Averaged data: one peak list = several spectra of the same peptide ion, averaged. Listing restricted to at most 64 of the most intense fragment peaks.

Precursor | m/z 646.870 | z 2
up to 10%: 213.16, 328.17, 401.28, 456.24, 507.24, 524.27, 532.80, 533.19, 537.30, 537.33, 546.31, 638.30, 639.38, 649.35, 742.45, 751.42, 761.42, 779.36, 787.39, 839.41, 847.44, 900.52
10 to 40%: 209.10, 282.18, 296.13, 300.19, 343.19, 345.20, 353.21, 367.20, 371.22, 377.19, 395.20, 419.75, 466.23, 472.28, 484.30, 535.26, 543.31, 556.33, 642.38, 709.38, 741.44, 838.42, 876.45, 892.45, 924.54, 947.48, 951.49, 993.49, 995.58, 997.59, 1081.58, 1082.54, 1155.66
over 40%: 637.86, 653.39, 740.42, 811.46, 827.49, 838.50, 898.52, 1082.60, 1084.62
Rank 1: HASVAPTLDIIR [confident]
Modifications: none | Elemental formula: C57H97N17O17 | Calculated monoisotopic mass: 1291.7248 Da | Matched intensity: 32% | Backbone bonds with an ion: 6 of 11 | Residues whose order the peaks leave open: P6-D9, I10-R12
Peak assignments:
b2	209.10
b3	296.13
a4	367.20
b4-H2O	377.19
b4	395.20
y3	401.28
b5	466.23
precursor-H2O(2+)	637.86
y7	827.49
b9	892.45
y8	898.52
y9	997.59
y10	1084.62
y11	1155.66

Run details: The sample is from Zea mays. Fragmentation method: CID.